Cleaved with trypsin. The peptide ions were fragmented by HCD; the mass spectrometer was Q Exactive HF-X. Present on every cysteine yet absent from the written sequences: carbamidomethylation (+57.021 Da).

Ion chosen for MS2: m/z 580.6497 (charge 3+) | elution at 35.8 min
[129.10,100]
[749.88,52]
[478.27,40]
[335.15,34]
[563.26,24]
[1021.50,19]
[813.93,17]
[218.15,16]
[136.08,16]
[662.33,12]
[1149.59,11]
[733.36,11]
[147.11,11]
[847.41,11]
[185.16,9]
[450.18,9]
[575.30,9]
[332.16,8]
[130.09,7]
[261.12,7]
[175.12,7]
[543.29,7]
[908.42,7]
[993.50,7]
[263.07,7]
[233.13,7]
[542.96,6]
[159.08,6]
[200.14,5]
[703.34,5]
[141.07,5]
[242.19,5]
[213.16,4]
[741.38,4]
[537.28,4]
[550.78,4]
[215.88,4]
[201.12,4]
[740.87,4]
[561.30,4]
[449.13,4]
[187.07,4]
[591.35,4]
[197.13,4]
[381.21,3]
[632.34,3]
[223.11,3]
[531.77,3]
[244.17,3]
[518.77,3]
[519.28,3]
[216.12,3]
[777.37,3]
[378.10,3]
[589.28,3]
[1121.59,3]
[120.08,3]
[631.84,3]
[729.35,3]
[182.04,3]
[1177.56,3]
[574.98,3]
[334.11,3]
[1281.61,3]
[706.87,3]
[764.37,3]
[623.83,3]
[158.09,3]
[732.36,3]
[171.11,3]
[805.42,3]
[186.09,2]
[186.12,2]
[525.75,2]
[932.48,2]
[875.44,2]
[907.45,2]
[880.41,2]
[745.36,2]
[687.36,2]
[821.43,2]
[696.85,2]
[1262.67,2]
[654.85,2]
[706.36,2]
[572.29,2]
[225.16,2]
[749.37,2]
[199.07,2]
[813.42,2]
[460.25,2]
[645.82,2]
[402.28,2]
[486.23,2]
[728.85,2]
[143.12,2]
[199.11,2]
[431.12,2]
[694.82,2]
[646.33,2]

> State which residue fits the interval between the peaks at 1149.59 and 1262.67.
The interval measures 113.08 and matches leucine or isoleucine (L/I), residue mass 113.08.

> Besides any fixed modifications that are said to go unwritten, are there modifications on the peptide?
Negative.

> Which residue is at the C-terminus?
K (lysine).

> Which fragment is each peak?
147.11 -> y(1) +K | 218.15 -> y(2) +A | 381.21 -> y(3) +Y | 478.27 -> y(4) +P | 591.35 -> y(5) +I | 706.36 -> y(12)^2 | 749.88 -> y(13)^2 +S | 813.93 -> y(14)^2 +K | 542.96 -> y(14)^3 | 242.19 -> b(2) +IK | 993.50 -> b(8) | 1149.59 -> b(10) +GV | 575.30 -> b(10)^2 | 1262.67 -> b(11) +I | 631.84 -> b(11)^2 | 129.10 -> y(1)-H2O | 130.09 -> y(1)-NH3 | 200.14 -> y(2)-H2O | 201.12 -> y(2)-NH3 | 460.25 -> y(4)-H2O | 740.87 -> y(13)-H2O^2 | 805.42 -> y(14)-NH3^2 | 225.16 -> b(2)-NH3 | 1121.59 -> a(10) | 574.98 -> prec-NH3^3 | 332.16 -> int. PYA | 136.08 -> imm. Y | 543.29 -> y(14)^3+i | 632.34 -> b(11)^2+i

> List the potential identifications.
IKSERYESGVIPYAK
ID confidence: 99%
Lower-ranked matches: none close
Probably mixed in: ADM[+15.9949]DIDSKNAVIDCR, charge 3, m/z 580.26; its peaks: 175.12 -> y(1) | 187.07 -> b(2) | 334.11 -> b(3) | 335.15 -> y(2) | 449.13 -> b(4) | 450.18 -> y(3) | 563.26 -> y(4) | 662.33 -> y(5) | 733.36 -> y(6) | 847.41 -> y(7) | 1177.56 -> y(10)